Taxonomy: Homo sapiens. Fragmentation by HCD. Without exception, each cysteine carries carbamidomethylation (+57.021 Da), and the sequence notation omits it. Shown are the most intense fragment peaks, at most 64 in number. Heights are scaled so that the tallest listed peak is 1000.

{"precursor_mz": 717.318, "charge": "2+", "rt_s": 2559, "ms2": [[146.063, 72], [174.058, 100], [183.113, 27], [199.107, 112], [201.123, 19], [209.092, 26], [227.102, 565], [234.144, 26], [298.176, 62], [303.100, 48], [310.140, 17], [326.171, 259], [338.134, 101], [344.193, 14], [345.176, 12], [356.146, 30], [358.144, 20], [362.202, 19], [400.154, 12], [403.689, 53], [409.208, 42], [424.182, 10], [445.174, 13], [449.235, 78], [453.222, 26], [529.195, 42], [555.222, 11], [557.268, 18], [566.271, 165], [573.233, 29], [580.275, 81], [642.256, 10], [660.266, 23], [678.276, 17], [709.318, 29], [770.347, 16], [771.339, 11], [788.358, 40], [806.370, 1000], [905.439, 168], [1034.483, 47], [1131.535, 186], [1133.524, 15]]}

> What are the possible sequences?
1. [+42.0106]-MEPEVPEMSQSK - 99%

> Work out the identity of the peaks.
146.06	a1
174.06	b1
199.11	int EP-CO
209.09	int EP-H2O
227.10	int EP
234.14	y2
303.10	b2
326.17	int PEV
338.13	int EPE-H2O
344.19	y3-H2O
345.18	y3-NH3
356.15	int EPE
358.14	int PEM
362.20	y3
400.15	b3
403.69	y7^2
445.17	int PEMS
449.24	y4
453.22	y8^2
529.20	b4
557.27	y10-H2O^2
566.27	y10^2
573.23	int PEMSQ
580.28	y5
660.27	int PEMSQS
709.32	y6
788.36	y7-H2O
806.37	y7
905.44	y8
1034.48	y9
1131.54	y10

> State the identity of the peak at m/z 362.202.
Identity of m/z 362.202: y3 - the last 3 residues (QSK), charge 1+.

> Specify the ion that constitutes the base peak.
m/z 806.370 = y7; the last 7 residues (PEMSQSK), charge 1+.